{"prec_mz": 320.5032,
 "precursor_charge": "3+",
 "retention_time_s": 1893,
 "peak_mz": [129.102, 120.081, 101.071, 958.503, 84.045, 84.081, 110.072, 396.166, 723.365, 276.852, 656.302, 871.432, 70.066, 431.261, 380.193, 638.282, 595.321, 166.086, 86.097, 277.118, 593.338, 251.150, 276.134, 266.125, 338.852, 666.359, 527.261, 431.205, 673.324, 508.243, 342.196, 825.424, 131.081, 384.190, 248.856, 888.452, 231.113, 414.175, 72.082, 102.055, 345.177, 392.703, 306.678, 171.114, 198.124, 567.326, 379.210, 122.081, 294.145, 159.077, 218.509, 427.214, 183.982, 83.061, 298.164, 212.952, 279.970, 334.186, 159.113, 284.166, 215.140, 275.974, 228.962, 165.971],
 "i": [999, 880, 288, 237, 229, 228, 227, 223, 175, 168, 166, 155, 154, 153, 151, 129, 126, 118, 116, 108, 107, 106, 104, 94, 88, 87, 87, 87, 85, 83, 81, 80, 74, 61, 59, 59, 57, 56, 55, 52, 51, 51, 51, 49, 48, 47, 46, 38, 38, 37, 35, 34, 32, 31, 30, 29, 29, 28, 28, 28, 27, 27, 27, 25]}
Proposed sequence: ASKEIHQF
Est. probability: 99%
Alternative assignments: nothing close
Formula: C43H66N12O13; Monoisotopic mass: 958.4872 Da; Precursor error: +0.6 ppm; Backbone bonds with an ion: 6 of 7; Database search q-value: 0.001; Order taken from the database: E4-I5
Assigned peaks: 120.081: imm(F), 101.071: imm(Q), 84.045: imm(E-H2O), 84.081: imm(K-NH3), 110.072: imm(H), 656.302: y5-NH3, 871.432: y7-NH3, 380.193: int. EIH, 166.086: y1, 86.097: imm(L/I), 277.118: y2-NH3, 276.134: y2-H2O, 666.359: b6, 527.261: y4-NH3, 431.205: y3, 673.324: y5, 131.081: a2, 888.452: y7, 414.175: y3-NH3, 102.055: imm(E), 345.177: int. SKE, 392.703: y6-NH3^2, 379.210: int. IHQ, 294.145: y2, 159.077: b2

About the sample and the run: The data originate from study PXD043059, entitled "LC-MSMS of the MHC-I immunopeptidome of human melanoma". In terms of species, the sample is from Homo sapiens. Sample conditions: extract: MHC class I immunoprecipitated peptides. Protease digestion: not performed. What were the spectra measured on? orbitrap.